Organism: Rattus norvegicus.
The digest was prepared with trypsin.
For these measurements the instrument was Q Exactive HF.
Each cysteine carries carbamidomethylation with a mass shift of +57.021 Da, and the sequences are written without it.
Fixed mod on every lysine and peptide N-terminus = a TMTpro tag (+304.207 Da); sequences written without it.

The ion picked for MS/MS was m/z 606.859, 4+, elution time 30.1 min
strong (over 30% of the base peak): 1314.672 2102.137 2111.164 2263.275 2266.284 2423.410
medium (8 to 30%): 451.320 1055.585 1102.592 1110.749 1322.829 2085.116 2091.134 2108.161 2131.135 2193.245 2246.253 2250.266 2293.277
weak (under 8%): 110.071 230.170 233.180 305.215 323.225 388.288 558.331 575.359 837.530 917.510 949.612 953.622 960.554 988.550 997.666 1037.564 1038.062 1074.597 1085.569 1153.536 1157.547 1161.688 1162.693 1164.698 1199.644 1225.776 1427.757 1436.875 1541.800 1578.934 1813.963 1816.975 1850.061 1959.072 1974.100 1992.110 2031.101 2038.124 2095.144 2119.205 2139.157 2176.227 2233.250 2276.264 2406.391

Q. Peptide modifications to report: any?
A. No.

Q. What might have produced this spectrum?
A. NRPSSAANPDLNKK
Confidence in the match: 0.99

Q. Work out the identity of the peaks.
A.
  1314.672 b10+
  1102.592 b8+
  1322.829 y6+
  1110.749 y4+
  451.320 y1+
  1427.757 b11+
  988.550 b7+
  1541.800 b12+
  1074.597 a8+
  1974.100 b13+
  575.359 b2+
  305.215 tag ion
  997.666 y3+
  1850.061 y12+
  1199.644 b9+
  960.554 a7+
  1085.569 b8-NH3+
  1578.934 y9+
  1436.875 y7+
  917.510 b6+
  1225.776 y5+
  558.331 b2-NH3+

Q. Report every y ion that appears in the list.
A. y1, y3, y4, y5, y6, y7, y9 and y12.